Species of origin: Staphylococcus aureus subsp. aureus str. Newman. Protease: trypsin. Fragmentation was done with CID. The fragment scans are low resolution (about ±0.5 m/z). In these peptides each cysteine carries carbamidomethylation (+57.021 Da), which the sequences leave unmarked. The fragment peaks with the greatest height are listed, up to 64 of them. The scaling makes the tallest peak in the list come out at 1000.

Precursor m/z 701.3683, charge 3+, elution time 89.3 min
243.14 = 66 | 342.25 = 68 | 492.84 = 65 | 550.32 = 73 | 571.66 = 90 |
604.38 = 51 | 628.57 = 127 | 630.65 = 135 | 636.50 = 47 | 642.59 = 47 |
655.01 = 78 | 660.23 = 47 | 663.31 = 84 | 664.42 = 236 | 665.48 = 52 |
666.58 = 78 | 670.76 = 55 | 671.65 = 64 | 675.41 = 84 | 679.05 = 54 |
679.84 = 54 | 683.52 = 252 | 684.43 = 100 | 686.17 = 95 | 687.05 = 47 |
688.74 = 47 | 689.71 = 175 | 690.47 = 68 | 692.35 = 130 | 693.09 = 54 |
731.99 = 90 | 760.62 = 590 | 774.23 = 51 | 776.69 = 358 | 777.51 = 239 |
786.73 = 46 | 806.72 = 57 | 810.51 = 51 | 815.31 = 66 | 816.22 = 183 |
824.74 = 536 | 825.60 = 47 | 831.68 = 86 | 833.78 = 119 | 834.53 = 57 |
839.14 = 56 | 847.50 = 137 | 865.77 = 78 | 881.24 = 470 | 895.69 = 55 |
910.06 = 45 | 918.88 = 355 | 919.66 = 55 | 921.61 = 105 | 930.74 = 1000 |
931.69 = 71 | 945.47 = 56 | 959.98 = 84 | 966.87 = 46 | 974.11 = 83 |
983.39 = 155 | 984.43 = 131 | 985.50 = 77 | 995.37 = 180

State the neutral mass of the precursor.
Take the m/z, subtract 1.00728, multiply what remains by 3, and you get 2101.083 Da.

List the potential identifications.
HEGIIPAIESAHALSYVER[Label:13C(6)15N(4)], very high, 99%

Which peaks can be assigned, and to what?
550.32: b5
628.57: b12++
636.50: y11++
663.31: y5
693.09: y12++
776.69: y6
824.74: y15-H2O++
831.68: b8
833.78: y15++
847.50: y7
881.24: y16-H2O++
918.88: y17++
959.98: b18++
974.11: y18-H2O++
983.39: y18++